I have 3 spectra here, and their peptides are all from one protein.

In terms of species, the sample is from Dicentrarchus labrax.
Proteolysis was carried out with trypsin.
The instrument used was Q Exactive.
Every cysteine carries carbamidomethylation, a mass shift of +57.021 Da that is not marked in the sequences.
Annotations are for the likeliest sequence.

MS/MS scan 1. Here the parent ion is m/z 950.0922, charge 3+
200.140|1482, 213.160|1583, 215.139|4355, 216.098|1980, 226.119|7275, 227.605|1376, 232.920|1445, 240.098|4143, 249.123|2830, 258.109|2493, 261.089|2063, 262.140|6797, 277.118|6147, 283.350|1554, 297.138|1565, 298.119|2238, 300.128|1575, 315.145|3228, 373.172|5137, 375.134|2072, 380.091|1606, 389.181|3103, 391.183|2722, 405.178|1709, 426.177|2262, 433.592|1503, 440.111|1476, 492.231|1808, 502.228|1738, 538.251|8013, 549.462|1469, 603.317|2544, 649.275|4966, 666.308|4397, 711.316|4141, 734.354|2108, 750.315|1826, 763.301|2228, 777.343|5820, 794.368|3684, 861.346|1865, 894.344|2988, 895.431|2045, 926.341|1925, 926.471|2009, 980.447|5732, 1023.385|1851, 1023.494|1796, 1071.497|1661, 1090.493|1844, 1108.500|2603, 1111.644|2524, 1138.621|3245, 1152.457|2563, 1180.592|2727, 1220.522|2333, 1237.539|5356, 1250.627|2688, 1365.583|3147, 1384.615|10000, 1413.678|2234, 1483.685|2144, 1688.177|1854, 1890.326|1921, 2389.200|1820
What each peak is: 215.14 = b2 | 226.12 = internal PQ | 240.10 = internal EQ-H2O | 249.12 = internal FE-CO | 258.11 = internal EQ | 261.09 = internal ME | 262.14 = y2 | 277.12 = internal FE | 315.15 = internal QW | 373.17 = y3-H2O | 375.13 = internal MEN | 389.18 = internal PQY | 391.18 = y3 | 405.18 = internal FEQ | 538.25 = y4 | 603.32 = b5 | 666.31 = y5 | 734.35 = b6 | 777.34 = y6-NH3 | 794.37 = y6 | 980.45 = y7 | 1090.49 = y8-H2O | 1220.52 = y9-NH3 | 1365.58 = b11 | 1384.62 = y10 | 1483.69 = y11
Best candidate: LTPQYMENMEQVFEQWQQFEDK
Probability correct: 99%
Alternative assignments: none close

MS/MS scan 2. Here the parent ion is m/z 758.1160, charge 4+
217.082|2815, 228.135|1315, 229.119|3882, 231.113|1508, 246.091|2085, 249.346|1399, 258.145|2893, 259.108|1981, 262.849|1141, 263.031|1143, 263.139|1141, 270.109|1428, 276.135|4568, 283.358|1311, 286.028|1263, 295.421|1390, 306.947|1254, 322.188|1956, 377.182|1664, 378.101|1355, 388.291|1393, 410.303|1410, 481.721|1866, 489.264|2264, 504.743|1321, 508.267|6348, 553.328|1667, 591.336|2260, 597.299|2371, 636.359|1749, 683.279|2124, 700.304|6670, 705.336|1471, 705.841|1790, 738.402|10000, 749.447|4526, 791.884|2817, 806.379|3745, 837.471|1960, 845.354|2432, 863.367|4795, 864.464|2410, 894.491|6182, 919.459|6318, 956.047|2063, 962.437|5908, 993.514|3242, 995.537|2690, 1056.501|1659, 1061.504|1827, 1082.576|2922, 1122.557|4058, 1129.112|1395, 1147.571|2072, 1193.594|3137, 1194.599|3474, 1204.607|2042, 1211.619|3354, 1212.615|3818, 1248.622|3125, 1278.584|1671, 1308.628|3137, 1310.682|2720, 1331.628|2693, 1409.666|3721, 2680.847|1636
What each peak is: 259.11 = b2-NH3 | 276.14 = b2 | 322.19 = y2 | 377.18 = b3 | 508.27 = y3 | 597.30 = y9^2+ | 636.36 = y4 | 705.34 = y11^2+ | 705.84 = y11^2+ 13C | 749.45 = y5 | 864.46 = y6 | 993.51 = y7 | 1061.50 = y18-NH3^2+ | 1122.56 = y8 | 1193.59 = y9 | 1194.60 = y9 13C | 1308.63 = y10 | 1331.63 = b11-H2O | 1409.67 = y11
Best candidate: FQTIYHTLEDTVTATDAEEDLKWFR
Probability correct: 99%
Alternative assignments: none close

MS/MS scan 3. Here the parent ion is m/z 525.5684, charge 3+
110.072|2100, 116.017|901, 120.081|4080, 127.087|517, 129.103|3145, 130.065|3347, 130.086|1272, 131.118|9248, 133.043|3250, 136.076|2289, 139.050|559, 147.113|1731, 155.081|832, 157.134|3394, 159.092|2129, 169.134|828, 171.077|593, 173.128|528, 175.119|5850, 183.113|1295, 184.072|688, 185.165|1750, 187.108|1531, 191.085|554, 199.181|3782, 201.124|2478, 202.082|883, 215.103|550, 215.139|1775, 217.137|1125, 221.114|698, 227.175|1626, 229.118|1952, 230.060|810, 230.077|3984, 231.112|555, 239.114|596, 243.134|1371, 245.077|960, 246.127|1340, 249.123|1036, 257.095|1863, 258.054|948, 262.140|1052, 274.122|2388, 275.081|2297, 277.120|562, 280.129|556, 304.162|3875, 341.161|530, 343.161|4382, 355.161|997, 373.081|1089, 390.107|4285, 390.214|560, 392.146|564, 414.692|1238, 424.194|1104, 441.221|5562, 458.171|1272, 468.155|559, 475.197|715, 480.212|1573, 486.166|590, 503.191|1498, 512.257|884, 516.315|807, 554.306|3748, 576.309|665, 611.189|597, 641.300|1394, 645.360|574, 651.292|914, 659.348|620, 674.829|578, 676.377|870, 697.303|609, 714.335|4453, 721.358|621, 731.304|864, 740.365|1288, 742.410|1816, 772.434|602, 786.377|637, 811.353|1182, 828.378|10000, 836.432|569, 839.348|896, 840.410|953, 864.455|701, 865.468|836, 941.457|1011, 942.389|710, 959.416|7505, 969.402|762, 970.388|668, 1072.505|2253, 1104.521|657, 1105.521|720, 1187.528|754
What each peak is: 110.07 = imm(H) | 133.04 = imm(C(cam)) | 175.12 = y1 | 221.11 = y3^2+ | 246.13 = a2 | 274.12 = b2 | 304.16 = y2 | 343.16 = internal NDL | 390.11 = internal CND | 414.69 = y6^2+ | 424.19 = y3-NH3 | 441.22 = y3 | 475.20 = a4 | 480.21 = y7^2+ | 486.17 = b4-NH3 | 503.19 = b4 | 554.31 = y4 | 651.29 = y10^2+ | 697.30 = y5-NH3 | 714.34 = y5 | 731.30 = y11^2+ | 811.35 = y6-NH3 | 828.38 = y6 | 942.39 = y7-NH3 | 959.42 = y7 | 1072.51 = y8 | 1187.53 = y9
Best candidate: LCNDLMNCLHER
Probability correct: 99%
Alternative assignments: none close

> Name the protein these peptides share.
Protein kinase C and casein kinase substrate in neurons 2 (pacsin2, A0A8C4ISG3).

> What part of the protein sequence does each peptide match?
LCNDLMNCLHER (36-47), LTPQYMENMEQVFEQWQQFEDK (217-238), FQTIYHTLEDTVTATDAEEDLKWFR (262-286).

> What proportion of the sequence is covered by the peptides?
12% coverage, from 59 of 504 residues.